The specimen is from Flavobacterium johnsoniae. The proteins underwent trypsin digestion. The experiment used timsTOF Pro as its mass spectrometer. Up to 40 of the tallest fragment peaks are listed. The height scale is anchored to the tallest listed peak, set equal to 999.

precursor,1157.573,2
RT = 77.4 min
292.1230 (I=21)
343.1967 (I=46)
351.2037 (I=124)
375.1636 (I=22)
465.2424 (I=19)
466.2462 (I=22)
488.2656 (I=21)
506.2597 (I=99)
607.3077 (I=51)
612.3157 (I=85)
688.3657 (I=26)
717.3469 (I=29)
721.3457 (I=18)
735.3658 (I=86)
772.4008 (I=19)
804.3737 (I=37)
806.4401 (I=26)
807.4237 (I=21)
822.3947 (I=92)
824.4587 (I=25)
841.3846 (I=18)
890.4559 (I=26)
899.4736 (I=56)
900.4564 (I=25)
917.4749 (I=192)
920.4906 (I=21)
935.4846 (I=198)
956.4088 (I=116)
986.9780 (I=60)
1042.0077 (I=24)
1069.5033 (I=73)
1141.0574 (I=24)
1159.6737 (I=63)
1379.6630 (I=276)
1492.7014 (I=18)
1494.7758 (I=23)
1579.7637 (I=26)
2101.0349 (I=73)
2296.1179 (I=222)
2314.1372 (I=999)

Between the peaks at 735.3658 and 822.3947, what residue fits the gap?
The step is 87.0289; serine (S) has residue mass 87.0320 and matches it.

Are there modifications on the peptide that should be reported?
No, none to report.

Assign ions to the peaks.
m/z 351.2037: y3+ +FGK
m/z 465.2424: y4+ +N
m/z 612.3157: y5+ +F
m/z 841.3846: y7+ +ND
m/z 956.4088: y8+ +D
m/z 1069.5033: y9+ +L
m/z 1379.6630: y12+ +PNV
m/z 1579.7637: y14+ +SL
m/z 343.1967: b3+ +TLQ
m/z 506.2597: b4+ +Y
m/z 607.3077: b5+ +T
m/z 735.3658: b6+ +Q
m/z 822.3947: b7+ +S
m/z 935.4846: b8+ +L
m/z 1042.0077: y18-NH3++
m/z 717.3469: b6-H2O+
m/z 804.3737: b7-H2O+
m/z 917.4749: b8-H2O+
m/z 2314.1372: prec+

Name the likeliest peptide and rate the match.
1. TLQYTQSLPNVLDNDFNFGK	0.99

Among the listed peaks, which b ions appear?
b3, b4, b5, b6, b7 and b8.

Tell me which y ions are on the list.
y3, y4, y5, y7, y8, y9, y12 and y14.